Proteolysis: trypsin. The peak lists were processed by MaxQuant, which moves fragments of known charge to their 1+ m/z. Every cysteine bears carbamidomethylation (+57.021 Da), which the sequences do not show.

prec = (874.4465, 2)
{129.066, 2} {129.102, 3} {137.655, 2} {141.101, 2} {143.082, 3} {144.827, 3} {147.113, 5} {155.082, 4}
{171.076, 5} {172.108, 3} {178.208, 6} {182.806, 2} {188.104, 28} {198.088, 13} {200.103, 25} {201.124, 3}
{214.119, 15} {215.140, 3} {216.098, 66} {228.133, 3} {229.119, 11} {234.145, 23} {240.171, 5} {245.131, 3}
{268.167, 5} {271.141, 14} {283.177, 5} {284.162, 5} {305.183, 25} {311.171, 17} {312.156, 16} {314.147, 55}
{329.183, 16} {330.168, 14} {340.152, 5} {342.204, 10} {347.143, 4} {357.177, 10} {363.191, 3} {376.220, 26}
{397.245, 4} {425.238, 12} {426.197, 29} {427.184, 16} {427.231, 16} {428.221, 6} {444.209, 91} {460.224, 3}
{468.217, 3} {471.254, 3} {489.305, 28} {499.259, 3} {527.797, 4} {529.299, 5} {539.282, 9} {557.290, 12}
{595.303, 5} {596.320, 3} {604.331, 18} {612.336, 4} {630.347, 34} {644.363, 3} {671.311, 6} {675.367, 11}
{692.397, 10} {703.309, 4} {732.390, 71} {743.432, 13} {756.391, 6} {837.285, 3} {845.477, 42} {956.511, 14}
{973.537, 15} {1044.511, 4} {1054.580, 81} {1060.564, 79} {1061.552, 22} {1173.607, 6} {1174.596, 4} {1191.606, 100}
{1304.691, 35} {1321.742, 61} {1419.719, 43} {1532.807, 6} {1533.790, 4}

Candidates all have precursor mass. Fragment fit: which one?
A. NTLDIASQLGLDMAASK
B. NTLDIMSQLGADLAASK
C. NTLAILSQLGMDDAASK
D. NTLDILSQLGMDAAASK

B, that is, NTLDIMSQLGADLAASK.

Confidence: confident, 99%
Assignments: 129.066 = internal GA, 129.102 = y1-18, 143.082 = internal AA, 147.113 = y1, 188.104 = a2, 198.088 = b2-18, 201.124 = internal LD-28, 215.140 = internal TL, 216.098 = b2, 229.119 = internal LD, 234.145 = y2, 245.131 = internal IM, 305.183 = y3, 311.171 = b3-18, 312.156 = b3-17, 329.183 = b3, 330.168 = internal TLD, 342.204 = internal LDI, 357.177 = internal LGAD, 376.220 = y4, 426.197 = b4-18, 427.184 = b4-17, 444.209 = b4, 460.224 = internal IMSQ, 489.305 = y5, 529.299 = a5, 539.282 = b5-18, 557.290 = b5, 604.331 = y6, 671.311 = b6-17, 675.367 = y7, 732.390 = y8, 845.477 = y9, 956.511 = y10-17, 973.537 = y10, 1060.564 = y11, 1191.606 = y12, 1304.691 = y13, 1419.719 = y14, 1532.807 = y15